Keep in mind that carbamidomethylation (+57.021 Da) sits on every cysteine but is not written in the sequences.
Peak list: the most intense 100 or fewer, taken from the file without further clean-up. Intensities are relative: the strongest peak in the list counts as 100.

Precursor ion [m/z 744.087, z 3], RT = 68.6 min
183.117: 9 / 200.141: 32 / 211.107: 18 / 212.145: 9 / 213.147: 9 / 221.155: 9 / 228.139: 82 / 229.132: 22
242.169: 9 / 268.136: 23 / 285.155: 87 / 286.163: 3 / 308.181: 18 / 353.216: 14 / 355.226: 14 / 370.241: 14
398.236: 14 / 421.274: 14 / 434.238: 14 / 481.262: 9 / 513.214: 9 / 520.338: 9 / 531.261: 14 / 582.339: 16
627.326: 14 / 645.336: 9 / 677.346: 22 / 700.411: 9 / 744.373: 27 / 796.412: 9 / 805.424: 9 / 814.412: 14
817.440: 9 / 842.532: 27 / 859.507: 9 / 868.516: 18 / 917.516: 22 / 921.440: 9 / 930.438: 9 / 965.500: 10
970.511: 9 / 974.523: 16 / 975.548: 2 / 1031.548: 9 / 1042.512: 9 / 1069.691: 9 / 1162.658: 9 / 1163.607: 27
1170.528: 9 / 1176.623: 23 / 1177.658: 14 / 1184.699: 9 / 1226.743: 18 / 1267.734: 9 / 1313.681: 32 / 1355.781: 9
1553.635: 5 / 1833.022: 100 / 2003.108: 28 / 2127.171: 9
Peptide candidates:
1. NLGLPPILVHSDLVLTNWTK, 90%
Modified residues: none
Cleavages seen: 5 of 19
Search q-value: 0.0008
Matched peaks: 200.141 = a2, 211.107 = b2-NH3, 285.155 = b3, 286.163 = b3+i, 370.241 = a4, 398.236 = b4, 421.274 = int LPPI, 434.238 = y3, 1176.623 = y10, 1313.681 = y11, 1833.022 = y16

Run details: Peptides were generated by digestion with trypsin.